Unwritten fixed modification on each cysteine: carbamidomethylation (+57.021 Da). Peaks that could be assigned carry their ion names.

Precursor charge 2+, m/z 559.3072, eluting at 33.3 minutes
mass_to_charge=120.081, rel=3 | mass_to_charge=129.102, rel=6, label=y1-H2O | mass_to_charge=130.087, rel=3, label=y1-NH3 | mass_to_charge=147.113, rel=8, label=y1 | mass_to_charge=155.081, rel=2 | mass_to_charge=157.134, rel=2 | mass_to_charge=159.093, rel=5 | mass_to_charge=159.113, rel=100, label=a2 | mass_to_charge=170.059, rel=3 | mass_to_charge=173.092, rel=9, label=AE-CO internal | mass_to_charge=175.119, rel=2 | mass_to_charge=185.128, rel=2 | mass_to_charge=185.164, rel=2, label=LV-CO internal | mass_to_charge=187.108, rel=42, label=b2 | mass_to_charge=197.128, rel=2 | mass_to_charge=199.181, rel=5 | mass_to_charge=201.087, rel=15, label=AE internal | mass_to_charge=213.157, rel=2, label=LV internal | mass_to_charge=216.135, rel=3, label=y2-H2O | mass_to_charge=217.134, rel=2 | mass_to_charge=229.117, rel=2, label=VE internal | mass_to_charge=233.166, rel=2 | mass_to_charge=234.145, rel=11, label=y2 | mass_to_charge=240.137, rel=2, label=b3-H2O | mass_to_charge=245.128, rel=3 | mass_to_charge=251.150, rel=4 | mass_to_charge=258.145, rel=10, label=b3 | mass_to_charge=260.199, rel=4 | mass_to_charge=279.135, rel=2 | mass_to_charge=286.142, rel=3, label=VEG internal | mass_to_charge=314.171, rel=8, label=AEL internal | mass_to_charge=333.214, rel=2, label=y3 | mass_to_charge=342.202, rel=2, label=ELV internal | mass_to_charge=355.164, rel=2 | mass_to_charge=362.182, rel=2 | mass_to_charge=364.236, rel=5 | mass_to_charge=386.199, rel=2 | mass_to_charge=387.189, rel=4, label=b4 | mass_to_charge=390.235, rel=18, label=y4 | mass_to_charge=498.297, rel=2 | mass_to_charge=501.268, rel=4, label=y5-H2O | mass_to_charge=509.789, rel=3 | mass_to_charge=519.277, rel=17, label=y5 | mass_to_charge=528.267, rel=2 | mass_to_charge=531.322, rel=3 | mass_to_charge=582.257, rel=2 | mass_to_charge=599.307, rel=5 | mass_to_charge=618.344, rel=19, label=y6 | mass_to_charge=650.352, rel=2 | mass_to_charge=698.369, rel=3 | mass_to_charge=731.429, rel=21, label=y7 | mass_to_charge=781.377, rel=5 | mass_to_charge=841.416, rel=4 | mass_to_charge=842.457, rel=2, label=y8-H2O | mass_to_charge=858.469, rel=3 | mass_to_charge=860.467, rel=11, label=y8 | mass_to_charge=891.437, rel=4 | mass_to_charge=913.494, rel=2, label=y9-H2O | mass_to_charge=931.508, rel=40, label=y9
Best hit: SVAELVEGVSK - 99%
Modified residues: none
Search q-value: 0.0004
Protein match: Guanosine-3',5'-bis(diphosphate) 3'-pyrophosphohydrolase (spoT, P0AG25)
Position in protein: 92-102
Taxon: Escherichia coli

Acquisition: The study's record names Escherichia coli and Saccharomyces cerevisiae. Recorded for this sample: material: recombinant Trx-Pol32 RBM (aa 248-264) fusion protein expressed in E. coli; treatment: in vitro kinase reaction with TAP-tagged Cka2. Peptides were generated by digestion with trypsin. MS2 spectra: HCD, acquired on Orbitrap Exploris 480.